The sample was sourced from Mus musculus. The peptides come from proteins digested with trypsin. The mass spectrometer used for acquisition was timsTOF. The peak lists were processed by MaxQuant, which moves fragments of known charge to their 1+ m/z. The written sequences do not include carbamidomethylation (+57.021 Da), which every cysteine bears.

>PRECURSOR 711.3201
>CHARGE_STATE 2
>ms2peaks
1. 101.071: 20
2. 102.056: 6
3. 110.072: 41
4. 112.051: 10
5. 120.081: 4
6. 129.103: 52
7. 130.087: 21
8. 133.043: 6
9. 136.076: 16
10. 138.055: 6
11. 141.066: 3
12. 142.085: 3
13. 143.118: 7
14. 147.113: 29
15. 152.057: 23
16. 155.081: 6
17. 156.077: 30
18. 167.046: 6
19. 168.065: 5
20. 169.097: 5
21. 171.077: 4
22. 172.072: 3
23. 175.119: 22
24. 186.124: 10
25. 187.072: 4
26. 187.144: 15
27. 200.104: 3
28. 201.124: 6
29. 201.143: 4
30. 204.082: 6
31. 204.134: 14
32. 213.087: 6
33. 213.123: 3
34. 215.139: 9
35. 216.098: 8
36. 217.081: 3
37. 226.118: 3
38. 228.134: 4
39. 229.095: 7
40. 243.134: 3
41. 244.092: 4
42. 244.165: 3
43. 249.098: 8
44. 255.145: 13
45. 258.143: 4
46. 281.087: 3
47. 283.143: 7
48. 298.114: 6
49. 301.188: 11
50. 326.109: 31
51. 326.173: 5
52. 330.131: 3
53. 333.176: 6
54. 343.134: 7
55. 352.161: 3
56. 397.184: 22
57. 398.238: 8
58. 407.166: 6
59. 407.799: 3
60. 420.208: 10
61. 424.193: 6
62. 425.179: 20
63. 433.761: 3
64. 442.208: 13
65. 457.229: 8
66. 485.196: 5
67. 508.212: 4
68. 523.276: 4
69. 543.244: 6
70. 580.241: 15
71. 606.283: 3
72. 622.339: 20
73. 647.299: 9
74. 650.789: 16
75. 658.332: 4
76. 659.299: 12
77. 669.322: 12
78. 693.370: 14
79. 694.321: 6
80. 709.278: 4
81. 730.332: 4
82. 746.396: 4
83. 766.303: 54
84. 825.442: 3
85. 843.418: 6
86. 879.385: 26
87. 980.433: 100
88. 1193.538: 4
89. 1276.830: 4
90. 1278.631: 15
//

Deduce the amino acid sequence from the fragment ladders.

Since the precursor at m/z 711.3201 has charge 2+, its neutral mass is 1420.626 Da.

Beginning at water plus a proton (19.018), read the y ions from the C-terminus:
y1 147.113: +128.095 = K
y2 204.134: +57.021 = G
y3 333.176: +129.042 = E
y4 420.208: +87.032 = S
y5 580.241: +160.033 = C(+57.02)
y6 709.278: +129.037 = E
y7 766.303: +57.025 = G
y8 879.385: +113.082 = L/I
y9 980.433: +101.048 = T
y11 1193.538: +213.105 = a gap that may be G + R, or N + V (this step gives no order)
MH+ exceeds the last y ion by 228.09, corresponding to a gap that may be D + L/I, or E + V, or M + P, or N + N (this step gives no order)

b series, N-terminal end first, starting from the mass of a proton (1.007):
b? 172.072: +171.065 = a gap that may be G + N (this step gives no order)
b? 229.095: +57.023 = G
b? 343.134: +114.039 = N
b? 442.208: +99.074 = V
b? 543.244: +101.036 = T

These steps get as far as <gap 171.065>GNVTLGECSEGK, leaving the gaps open. I and L are not distinguished.

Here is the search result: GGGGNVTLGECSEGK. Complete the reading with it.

171.065 = GGG (calculated 171.064)
Total: 1420.625 Da calculated, 1420.626 Da from the precursor.

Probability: 0.99
Annotation: 102.056 (imm E), 129.103 (y1-H2O), 130.087 (y1-NH3), 133.043 (imm C(cam)), 147.113 (y1), 172.072 (b3), 186.124 (y2-H2O), 204.134 (y2), 229.095 (b4), 326.109 (b5-NH3), 333.176 (y3), 343.134 (b5), 420.208 (y4), 424.193 (b6-H2O), 425.179 (b6-NH3), 442.208 (b6), 543.244 (b7), 580.241 (y5), 709.278 (y6), 766.303 (y7), 879.385 (y8), 980.433 (y9), 1193.538 (y11)